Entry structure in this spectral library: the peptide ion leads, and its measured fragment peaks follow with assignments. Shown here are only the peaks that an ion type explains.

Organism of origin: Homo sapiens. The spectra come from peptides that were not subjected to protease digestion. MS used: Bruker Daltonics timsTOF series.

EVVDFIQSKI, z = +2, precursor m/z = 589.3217
229.1130 5 b2
260.1940 3 y2
344.1880 10 int(QSK)
347.2240 13 y3
362.1670 9 int(VDF)
389.2130 3 int(FIQ)
425.1990 20 b4-18
443.2080 7 b4
475.2760 40 y4
504.2440 6 int(DFIQ)
570.3630 4 y5-18
572.2670 12 b5-18
685.3420 6 b6-18
703.3650 3 b6
717.4330 3 y6-18
735.4330 44 y6
832.4470 10 y7-18
850.4600 100 y7
931.5060 6 y8-18
949.5310 92 y8
How sure: confident, 99%

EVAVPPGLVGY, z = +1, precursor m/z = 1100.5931
300.1550 1 b3
365.2110 2 int(AVPP)
399.2160 1 b4
464.2810 6 int(PPGLV)
496.2720 1 b5
521.2970 1 int(PPGLVG)
593.3160 1 b6
605.3260 4 y6
702.3780 100 y7
763.4340 5 b8
801.4440 4 y8
862.4950 7 b9
1082.5830 1 prec-18
How sure: confident, 99%

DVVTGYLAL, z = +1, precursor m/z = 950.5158
314.1640 11 b3
322.1330 28 int(TGY)
334.1710 15 int(GYL)
397.2020 7 b4-18
415.2160 11 b4
421.2040 9 int(VTGY)
435.2180 31 int(TGYL)
454.2250 64 b5-18
472.2360 34 b5
607.3050 75 a6
617.2880 30 b6-18
635.3000 100 b6
730.3740 22 b7-18
748.3800 57 b7
791.4240 6 a8
801.4160 13 b8-18
819.4190 35 b8
932.5090 8 prec-18
How sure: confident, 99%

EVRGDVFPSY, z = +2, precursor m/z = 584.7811
229.1130 2 b2
269.1080 2 y2
348.1530 1 y3-18
366.1620 14 y3
513.2280 2 y4
539.2500 2 b5-18
557.2640 16 b5
575.7780 2 prec-18^2
628.3410 3 a6
656.3290 25 b6
775.4040 30 a7
785.3800 2 b7-18
803.4000 100 b7
959.4870 4 a9
969.4770 5 b9-18
987.4770 10 b9
How sure: confident, 99%

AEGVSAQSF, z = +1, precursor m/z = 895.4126
329.1750 46 a4
357.1710 22 b4
363.1570 51 y3-18
381.1740 31 y3
426.1890 38 b5-18
434.1920 22 y4-18
452.2050 58 y4
487.2430 55 a6
515.2410 74 b6
522.2320 43 y5-17
539.2380 69 y5
615.3100 20 a7
625.2990 30 b7-18
643.3010 97 b7
713.3180 100 b8-17
730.3390 44 b8
878.3990 23 prec-17
How sure: confident, 99%